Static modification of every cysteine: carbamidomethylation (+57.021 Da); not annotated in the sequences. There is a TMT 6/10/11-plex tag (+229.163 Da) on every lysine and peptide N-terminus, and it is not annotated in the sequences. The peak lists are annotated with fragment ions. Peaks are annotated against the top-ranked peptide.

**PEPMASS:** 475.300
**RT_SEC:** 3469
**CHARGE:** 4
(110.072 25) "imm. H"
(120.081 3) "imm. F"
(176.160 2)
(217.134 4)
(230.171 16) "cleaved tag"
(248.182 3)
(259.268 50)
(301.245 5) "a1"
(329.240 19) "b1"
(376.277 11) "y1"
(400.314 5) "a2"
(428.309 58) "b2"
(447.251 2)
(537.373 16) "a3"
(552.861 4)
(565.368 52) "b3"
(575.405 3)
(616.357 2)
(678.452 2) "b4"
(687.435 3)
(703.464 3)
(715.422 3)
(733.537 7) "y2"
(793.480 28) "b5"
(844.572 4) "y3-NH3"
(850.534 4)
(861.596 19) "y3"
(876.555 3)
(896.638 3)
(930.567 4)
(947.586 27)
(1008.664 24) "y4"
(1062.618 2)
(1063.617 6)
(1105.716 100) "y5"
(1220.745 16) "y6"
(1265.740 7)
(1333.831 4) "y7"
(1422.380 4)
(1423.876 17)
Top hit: VVHIDPFQKK - 99%
Mods: only the fixed ones
Intensity explained: 72%
Cleavages seen: 9 of 9

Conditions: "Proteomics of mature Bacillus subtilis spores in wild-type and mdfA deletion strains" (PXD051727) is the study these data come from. Derived from Bacillus subtilis PY79. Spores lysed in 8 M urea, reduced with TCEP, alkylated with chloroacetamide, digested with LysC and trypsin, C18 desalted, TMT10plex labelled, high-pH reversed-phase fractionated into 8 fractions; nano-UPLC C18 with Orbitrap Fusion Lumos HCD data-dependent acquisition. Sample conditions: strain: PY79; material: mature spores; extract: high pH reversed-phase peptide fraction; fraction: 7. The sample was digested using trypsin.